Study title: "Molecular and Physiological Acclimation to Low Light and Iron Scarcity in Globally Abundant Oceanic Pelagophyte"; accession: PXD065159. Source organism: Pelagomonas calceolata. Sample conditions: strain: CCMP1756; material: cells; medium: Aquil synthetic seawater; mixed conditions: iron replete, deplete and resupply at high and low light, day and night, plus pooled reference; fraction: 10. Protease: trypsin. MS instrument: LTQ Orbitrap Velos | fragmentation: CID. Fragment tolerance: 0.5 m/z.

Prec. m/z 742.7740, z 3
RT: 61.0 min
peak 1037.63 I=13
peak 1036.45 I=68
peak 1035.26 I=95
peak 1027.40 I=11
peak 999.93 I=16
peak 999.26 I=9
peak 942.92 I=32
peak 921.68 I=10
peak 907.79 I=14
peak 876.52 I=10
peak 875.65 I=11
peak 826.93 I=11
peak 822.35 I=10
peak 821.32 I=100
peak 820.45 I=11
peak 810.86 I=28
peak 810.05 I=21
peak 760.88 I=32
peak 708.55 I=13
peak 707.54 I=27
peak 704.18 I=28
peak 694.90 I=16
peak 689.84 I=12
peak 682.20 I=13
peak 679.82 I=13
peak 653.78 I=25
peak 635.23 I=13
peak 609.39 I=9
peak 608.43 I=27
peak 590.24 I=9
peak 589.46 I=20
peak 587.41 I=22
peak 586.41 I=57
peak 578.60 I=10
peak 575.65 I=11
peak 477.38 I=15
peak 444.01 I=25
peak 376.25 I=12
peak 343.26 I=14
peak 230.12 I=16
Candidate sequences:
- [TMT6plex]-LAGDSFK[TMT6plex]QTLVMTK[TMT6plex] (99%)
Modified residues: a TMT 6/10/11-plex tag on the N-terminus, a TMT 6/10/11-plex tag on K7 and a TMT 6/10/11-plex tag on K14
Calculated mass: 2225.3062 Da
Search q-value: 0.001
Measured neutral mass: 2225.300 Da
Residues whose order the peaks leave open: A2-D4, S5-F6, T9-L10
Marked peaks: 343.26 is b1; 376.25 is y1; 477.38 is y2; 586.41 is b4; 587.41 is b4 isotope; 589.46 is b7++; 608.43 is y3; 609.39 is y3 isotope; 653.78 is b8++; 704.18 is y8++ or b9++; 707.54 is y4; 708.55 is y4 isotope; 760.88 is b10++; 810.05 is b11++; 820.45 is b6; 821.32 is y10++; 875.65 is b12++; 921.68 is y6; 942.92 is y13++